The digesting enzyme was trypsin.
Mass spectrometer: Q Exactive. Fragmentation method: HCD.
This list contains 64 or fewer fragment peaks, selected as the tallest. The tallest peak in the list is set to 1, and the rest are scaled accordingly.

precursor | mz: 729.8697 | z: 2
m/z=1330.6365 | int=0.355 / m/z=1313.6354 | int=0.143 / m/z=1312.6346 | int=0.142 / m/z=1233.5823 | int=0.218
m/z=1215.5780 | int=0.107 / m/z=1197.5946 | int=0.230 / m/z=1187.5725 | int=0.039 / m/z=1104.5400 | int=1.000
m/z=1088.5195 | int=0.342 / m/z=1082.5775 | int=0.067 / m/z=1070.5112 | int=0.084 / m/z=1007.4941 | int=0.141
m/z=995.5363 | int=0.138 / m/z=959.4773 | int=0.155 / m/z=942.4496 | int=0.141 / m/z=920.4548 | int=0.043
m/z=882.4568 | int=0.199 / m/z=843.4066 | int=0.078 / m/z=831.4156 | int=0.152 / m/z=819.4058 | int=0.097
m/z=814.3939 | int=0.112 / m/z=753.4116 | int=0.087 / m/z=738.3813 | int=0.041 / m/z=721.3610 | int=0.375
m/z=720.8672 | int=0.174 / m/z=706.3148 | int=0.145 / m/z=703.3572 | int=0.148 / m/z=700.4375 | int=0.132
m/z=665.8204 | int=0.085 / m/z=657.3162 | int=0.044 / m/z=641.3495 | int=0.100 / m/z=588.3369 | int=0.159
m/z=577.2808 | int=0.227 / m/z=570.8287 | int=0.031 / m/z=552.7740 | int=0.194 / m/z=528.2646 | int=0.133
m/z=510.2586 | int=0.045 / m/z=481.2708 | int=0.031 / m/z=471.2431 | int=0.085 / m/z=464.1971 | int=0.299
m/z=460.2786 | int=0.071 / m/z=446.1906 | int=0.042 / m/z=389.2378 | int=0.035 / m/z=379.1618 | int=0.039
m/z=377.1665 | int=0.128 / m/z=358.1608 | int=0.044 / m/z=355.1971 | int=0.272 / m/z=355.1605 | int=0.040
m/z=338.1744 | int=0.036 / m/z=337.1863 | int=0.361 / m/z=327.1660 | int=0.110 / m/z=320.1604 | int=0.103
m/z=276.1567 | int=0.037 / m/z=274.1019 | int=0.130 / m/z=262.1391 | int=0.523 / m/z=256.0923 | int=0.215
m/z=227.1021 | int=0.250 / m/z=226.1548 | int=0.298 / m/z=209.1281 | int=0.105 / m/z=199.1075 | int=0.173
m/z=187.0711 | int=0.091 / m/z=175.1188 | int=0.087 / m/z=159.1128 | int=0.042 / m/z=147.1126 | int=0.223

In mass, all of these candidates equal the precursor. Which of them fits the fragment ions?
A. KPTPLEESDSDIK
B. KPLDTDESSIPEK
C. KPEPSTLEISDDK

Choice C, KPEPSTLEISDDK. b and y ions matched to peaks: 8 for A, 7 for B and 21 for C.

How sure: very strong, 99%
Annotated peaks: y10 (1104.54), y2 (262.14), precursor-NH3^2+ (721.36), b3-H2O (337.19), y12 (1330.64), y4 (464.20), b2 (226.15), b3 (355.20), int. PE (227.10), b11 (1197.59), y5 (577.28), y1 (147.11), y11 (1233.58), b8 (882.46), y10^2+ (552.77), precursor-H2O^2+ (720.87), int. PE-CO (199.11), b12 isotope (1313.64), b12 (1312.63), y9 (1007.49), b9 (995.54), int. PSTLE (528.26), y3 (377.17), y11-H2O (1215.58), b2-NH3 (209.13), int. PSTLEI (641.35), y7 (819.41), b7 (753.41), y12^2+ (665.82), b10 (1082.58), y8 (920.45), y4-H2O (446.19), b3-NH3 (338.17)